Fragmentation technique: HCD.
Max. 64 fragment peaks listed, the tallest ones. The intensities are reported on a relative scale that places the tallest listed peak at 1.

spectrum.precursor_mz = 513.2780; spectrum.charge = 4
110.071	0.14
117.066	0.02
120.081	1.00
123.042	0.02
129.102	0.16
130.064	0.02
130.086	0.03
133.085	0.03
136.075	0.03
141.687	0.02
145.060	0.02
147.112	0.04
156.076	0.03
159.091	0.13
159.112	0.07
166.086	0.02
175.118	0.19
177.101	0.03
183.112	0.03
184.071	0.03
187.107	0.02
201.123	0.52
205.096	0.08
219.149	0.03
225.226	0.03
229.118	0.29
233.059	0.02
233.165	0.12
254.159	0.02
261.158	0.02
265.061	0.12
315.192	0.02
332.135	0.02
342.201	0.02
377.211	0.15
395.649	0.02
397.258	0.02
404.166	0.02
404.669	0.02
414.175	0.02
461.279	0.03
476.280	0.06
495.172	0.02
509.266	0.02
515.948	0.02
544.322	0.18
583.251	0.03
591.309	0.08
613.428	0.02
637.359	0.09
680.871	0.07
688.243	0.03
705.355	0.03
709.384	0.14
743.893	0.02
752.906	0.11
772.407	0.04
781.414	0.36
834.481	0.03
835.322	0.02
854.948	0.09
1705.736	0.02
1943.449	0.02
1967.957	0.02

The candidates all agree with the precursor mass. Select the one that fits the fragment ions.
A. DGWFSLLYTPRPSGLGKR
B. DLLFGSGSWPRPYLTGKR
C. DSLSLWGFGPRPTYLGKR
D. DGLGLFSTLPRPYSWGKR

B = DLLFGSGSWPRPYLTGKR. Number of matched b and y ions: 1 for A, 12 for B, 3 for C and 4 for D.

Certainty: very strong, 99%
Labelled peaks:
175.118	y1+
461.279	y4+
834.481	y7+
544.322	y9++
637.359	y10++
680.871	y11++
709.384	y12++
752.906	y13++
781.414	y14++
854.948	y15++
229.118	b2+
342.201	b3+
743.893	y13-H2O++
772.407	y14-H2O++
201.123	a2+
117.066	GS-CO internal
145.060	GS internal
177.101	FG-CO internal
205.096	FG internal
233.165	LF-CO internal
254.159	PR internal
261.158	LF internal
120.081	immonium F
136.075	immonium Y
159.091	immonium W